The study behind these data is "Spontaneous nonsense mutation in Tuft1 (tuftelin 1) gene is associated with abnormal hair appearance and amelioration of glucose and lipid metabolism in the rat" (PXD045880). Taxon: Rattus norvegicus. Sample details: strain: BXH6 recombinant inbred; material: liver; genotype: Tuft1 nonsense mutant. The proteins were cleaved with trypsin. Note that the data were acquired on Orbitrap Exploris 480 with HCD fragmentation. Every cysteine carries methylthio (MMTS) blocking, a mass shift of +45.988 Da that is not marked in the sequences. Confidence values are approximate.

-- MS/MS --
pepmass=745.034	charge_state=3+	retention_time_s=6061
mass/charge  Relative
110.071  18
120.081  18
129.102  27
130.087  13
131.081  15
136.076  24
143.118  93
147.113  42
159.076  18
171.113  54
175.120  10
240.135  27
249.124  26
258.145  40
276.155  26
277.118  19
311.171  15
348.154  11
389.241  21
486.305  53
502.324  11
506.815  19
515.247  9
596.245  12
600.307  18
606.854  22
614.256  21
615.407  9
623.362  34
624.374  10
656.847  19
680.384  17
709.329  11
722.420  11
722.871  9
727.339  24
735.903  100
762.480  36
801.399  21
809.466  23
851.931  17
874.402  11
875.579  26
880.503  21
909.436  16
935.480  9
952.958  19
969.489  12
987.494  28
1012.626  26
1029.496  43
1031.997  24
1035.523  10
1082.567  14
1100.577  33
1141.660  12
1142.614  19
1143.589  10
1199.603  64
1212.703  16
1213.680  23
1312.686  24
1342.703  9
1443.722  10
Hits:
1. AVSASDTGTMLGLCASVHPLTR (99%)
Mods: only the fixed ones
Molecular formula: C92H157N27O31S3
Theoretical neutral mass: 2232.0701 Da
Intensity explained: 48%
Cleavages seen: 16 of 21
Stretches of unproven order: A1-V2, G8-T9, G12-L13, P19-T21
Assignments:
| m/z | ion |
|---|---|
| 110.071 | imm H |
| 131.081 | internal SA-CO |
| 143.118 | a2+ |
| 159.076 | internal SA |
| 171.113 | b2+ |
| 175.120 | y1+ |
| 240.135 | b3-H2O+ |
| 258.145 | b3+ |
| 311.171 | b4-H2O+ |
| 486.305 | y4+ |
| 515.247 | y9++ |
| 600.307 | y11++ |
| 623.362 | y5+ |
| 656.847 | y12++ |
| 722.420 | y6+ |
| 801.399 | y15++ |
| 809.466 | y7+ |
| 851.931 | y16++ |
| 874.402 | b18++ |
| 880.503 | y8+ |
| 909.436 | y17++ |
| 952.958 | y18++ |
| 1029.496 | y9+ |
| 1031.997 | y20++ |
| 1199.603 | y11+ |
| 1312.686 | y12+ |
| 1443.722 | y13+ |
Further peaks fit a co-eluting peptide: EFAEHIFLLLEK, charge 2, m/z 744.91; its peaks: y1+ 147.113, y2+ 276.155, b2+ 277.118, b3+ 348.154, y3+ 389.241, y4+ 502.324, b5+ 614.256, y5+ 615.407, b6+ 727.339, y6+ 762.480, b8+ 987.494, b9+ 1100.577, y9+ 1141.660, y10+ 1212.703, b11+ 1342.703